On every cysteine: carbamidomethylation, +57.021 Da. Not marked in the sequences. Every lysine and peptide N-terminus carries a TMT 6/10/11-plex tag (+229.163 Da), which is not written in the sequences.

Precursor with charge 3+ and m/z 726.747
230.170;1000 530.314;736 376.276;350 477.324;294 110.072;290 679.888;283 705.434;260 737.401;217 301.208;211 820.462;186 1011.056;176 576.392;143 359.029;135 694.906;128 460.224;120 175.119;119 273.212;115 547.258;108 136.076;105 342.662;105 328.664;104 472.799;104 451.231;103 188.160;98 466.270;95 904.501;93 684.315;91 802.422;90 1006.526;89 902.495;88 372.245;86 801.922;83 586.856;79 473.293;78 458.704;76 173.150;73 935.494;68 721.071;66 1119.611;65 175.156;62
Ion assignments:
- 376.276: y1 +K
- 477.324: y2 +T
- 576.392: y3 +V
- 705.434: y4 +E
- 820.462: y5 +D
- 935.494: y6 +D
- 1006.526: y7 +A
- 1119.611: y8 +I
- 301.208: b1 +A
- 372.245: b2 +A
- 473.293: b3 +T
- 472.799: b5^2 +NK
- 530.314: b6^2 +D
- 586.856: b7^2 +I
- 679.888: b9^2 +AD
- 737.401: b10^2 +D
- 801.922: b11^2 +E
- 273.212: a1
- 721.071: precursor-17^3
- 230.170: tag ion
- 802.422: b11^2 iso1
Candidate peptides:
- AATNKDIADDEVTK (confidence 0.99)
Molecular formula: C85[13C]12H163N20[15N]3O32 | Monoisotopic mass: 2177.2148 Da | Share of listed intensity explained: 68% | Bonds covered: 12 of 13 | From protein: Nesprin-1 (Syne1, Q6ZWR6) | Species: Mus musculus | Stretches of unproven order: N4-K5

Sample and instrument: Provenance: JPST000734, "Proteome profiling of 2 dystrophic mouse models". Biological source: Mus musculus. Sample details: strain: C57BL/6 background; material: tibialis anterior muscle; health: mixed: healthy and Duchenne muscular dystrophy models; time: 16 weeks of age; multiplexed genotypes: wild type, mdx, mdx52 (3 mice each); fraction: IEF fraction 38. Proteins were cut into peptides with trypsin. Fragmentation: HCD; instrument: Q Exactive.